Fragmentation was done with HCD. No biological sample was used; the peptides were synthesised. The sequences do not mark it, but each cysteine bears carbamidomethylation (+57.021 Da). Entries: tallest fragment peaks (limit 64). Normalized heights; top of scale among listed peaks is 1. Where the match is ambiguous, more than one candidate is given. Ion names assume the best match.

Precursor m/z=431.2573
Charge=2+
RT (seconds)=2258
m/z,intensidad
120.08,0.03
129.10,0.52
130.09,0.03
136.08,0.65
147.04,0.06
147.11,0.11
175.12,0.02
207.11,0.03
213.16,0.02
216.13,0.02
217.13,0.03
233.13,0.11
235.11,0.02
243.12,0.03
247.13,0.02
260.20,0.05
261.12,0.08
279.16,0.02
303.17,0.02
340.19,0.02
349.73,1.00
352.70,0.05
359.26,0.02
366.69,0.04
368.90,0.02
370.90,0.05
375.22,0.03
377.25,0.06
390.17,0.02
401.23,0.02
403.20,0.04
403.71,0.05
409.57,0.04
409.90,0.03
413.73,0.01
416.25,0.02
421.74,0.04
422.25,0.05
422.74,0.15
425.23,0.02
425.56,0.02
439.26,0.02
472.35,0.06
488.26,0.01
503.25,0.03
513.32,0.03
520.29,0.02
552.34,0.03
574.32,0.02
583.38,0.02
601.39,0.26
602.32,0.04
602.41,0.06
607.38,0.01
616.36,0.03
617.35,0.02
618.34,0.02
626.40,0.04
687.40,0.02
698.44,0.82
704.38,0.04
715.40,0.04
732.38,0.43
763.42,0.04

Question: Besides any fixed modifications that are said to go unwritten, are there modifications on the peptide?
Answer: None to report.

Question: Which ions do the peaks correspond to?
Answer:
147.11,y_1
260.20,y_2
359.26,y_3
472.35,y_4
601.39,y_5
698.44,y_6
349.73,y_6++
261.12,b_2
390.17,b_3
503.25,b_4
602.32,b_5
715.40,b_6
129.10,y_1-H2O
130.09,y_1-NH3
583.38,y_5-H2O
243.12,b_2-H2O
233.13,a_2
574.32,a_5
687.40,a_6
422.25,prec-H2O++
422.74,prec-NH3++
213.16,LV internal
340.19,PEL internal
439.26,PELV internal
552.34,PELVL internal
136.08,imm. Y

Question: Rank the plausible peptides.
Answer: YPELVLK [secure, 99%]

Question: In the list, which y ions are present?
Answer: y1, y2, y3, y4, y5 and y6.

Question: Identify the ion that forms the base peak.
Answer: m/z 349.73, ion y_6++, the last 6 residues (PELVLK), charge 2+.

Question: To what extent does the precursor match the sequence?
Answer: m/z calculated: 431.2577. Resulting error: -0.8 ppm.